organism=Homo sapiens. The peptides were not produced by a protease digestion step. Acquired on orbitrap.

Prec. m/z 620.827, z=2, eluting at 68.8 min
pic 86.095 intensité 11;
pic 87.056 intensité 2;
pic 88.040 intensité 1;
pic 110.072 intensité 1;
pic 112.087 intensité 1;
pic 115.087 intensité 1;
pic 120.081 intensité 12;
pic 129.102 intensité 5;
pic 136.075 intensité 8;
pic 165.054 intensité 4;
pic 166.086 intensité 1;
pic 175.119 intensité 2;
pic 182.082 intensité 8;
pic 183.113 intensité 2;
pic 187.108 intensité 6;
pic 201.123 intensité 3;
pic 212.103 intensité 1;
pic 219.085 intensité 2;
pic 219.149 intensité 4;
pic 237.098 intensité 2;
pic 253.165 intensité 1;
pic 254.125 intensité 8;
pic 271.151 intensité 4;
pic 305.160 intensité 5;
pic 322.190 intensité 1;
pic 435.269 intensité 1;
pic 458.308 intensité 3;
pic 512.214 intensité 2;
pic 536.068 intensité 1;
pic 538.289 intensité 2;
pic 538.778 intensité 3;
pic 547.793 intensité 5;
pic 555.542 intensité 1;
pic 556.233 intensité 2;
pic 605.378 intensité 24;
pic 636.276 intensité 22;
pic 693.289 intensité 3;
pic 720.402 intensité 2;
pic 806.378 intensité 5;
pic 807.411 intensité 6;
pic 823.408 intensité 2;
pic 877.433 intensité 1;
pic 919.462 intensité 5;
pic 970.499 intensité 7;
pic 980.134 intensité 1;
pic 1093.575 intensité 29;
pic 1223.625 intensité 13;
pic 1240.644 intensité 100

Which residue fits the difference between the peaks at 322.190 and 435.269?
Taking the difference yields 113.079, in agreement with leucine or isoleucine (L/I), residue mass 113.084.

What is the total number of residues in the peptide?
Peptide length = 10 residues.

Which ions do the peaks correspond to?
immonium L/I: 86.095
a1: 87.056
immonium D: 88.040
immonium R-NH3: 112.087
immonium F: 120.081
immonium Y: 136.075
y1: 166.086
b2-NH3: 254.125
b2: 271.151
y2-NH3: 305.160
y2: 322.190
y3: 435.269
b9²⁺: 538.289
y5: 605.378
b5: 636.276
b6: 693.289
y6: 720.402
b7: 806.378
b8: 919.462
y8: 970.499
p: 1240.644

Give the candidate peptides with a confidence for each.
{"NRYSDGLLRF": "99%"}